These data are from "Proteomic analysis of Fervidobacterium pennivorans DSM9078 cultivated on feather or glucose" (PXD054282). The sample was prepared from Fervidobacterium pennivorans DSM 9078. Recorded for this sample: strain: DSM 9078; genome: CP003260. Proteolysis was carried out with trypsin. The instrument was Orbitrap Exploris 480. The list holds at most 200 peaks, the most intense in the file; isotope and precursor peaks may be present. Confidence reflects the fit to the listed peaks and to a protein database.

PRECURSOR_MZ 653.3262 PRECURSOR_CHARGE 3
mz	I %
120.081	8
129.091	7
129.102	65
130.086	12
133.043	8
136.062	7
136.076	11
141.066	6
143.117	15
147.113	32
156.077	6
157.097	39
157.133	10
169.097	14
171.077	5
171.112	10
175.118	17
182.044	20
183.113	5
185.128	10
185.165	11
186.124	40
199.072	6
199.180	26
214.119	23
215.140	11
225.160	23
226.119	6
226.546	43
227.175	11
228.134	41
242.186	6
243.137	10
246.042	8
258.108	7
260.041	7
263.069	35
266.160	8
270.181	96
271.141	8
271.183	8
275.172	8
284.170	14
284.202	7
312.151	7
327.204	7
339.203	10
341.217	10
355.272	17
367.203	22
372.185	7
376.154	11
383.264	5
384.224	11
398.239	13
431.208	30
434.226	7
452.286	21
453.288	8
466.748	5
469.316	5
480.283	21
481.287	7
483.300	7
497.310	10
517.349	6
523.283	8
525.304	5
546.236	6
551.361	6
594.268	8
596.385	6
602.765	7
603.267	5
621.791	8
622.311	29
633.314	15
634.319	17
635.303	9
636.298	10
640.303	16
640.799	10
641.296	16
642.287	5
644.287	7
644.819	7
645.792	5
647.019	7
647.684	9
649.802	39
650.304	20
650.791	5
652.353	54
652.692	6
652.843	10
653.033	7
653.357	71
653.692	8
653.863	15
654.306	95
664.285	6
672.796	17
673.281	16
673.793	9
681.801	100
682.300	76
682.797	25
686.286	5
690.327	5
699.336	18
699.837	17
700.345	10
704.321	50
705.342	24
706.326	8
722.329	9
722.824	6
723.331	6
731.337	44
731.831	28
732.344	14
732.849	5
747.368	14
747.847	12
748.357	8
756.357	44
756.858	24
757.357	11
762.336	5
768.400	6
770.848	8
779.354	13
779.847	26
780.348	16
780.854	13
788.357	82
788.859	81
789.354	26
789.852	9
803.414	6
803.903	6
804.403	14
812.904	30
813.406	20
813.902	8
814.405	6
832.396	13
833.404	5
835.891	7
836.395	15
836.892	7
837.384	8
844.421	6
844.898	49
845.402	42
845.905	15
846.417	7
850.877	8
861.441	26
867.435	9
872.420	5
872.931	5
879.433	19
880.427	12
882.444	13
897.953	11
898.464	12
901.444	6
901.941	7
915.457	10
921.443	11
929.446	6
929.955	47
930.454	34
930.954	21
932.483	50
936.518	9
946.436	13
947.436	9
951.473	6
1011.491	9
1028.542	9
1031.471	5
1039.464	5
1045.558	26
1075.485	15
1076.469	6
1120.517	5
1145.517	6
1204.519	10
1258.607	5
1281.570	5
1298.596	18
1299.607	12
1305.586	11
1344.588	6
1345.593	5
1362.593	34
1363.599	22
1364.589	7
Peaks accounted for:
147.113	y1
284.170	y2
431.208	y3
546.236	y4
832.396	y7
946.436	y8
1075.485	y9
1204.519	y10
602.765	y10++
1305.586	y11
1362.593	y12
681.801	y12++
731.337	y13++
788.357	y14++
844.898	y15++
901.444	y16++
929.955	y17++
157.097	b2
270.181	b3
383.264	b4
497.310	b5
596.385	b6
130.086	y1-NH3
266.160	y2-H2O
640.303	y6-CH4SO
686.286	y6-H2O
768.400	y7-CH4SO
882.444	y8-CH4SO
1011.491	y9-CH4SO
644.287	y11-H2O++
1298.596	y12-CH4SO
1344.588	y12-H2O
649.802	y12-CH4SO++
672.796	y12-H2O++
673.281	y12-NH3++
699.336	y13-CH4SO++
722.329	y13-H2O++
756.357	y14-CH4SO++
779.354	y14-H2O++
779.847	y14-NH3++
812.904	y15-CH4SO++
835.891	y15-H2O++
836.395	y15-NH3++
897.953	y17-CH4SO++
921.443	y17-NH3++
480.283	b5-NH3
129.102	a2
242.186	a3
355.272	a4
469.316	a5
143.117	GL-CO internal
171.112	GL internal
186.124	KG internal
199.180	LL-CO internal
214.119	NV internal
227.175	LL internal
228.134	LN internal
263.069	DM(ox) internal
271.141	NVG internal
327.204	LNV internal
341.217	LLN internal
372.185	ENK internal
384.224	LNVG internal
398.239	GLLN internal
271.183	b3 M+1
481.287	b5-NH3 M+1
603.267	y10++ M+1
650.304	y12-CH4SO++ M+1
682.300	y12++ M+1
682.797	y12++ M+2
699.837	y13-CH4SO++ M+1
700.345	y13-CH4SO++ M+2
722.824	y13-H2O++ M+1
723.331	y13-H2O++ M+2
756.858	y14-CH4SO++ M+1
757.357	y14-CH4SO++ M+2
780.348	y14-NH3++ M+1
780.854	y14-NH3++ M+2
788.859	y14++ M+1
789.354	y14++ M+2
789.852	y14++ M+3
813.406	y15-CH4SO++ M+1
813.902	y15-CH4SO++ M+2
814.405	y15-CH4SO++ M+3
833.404	y7 M+1
836.892	y15-NH3++ M+1
845.402	y15++ M+1
845.905	y15++ M+2
901.941	y16++ M+1
930.454	y17++ M+1
930.954	y17++ M+2
947.436	y8 M+1
1299.607	y12-CH4SO M+1
1345.593	y12-H2O M+1
1363.599	y12 M+1
Likeliest peptide: VGLLNVGTEENKGTDM(ox)HK (99%)
Elemental formula: C81H136N24O30S
Theoretical neutral mass: 1956.9575 Da
Precursor error: -0.4 ppm
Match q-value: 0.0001
Protein's organism: Fervidobacterium pennivorans
Order taken from the database: K12-T14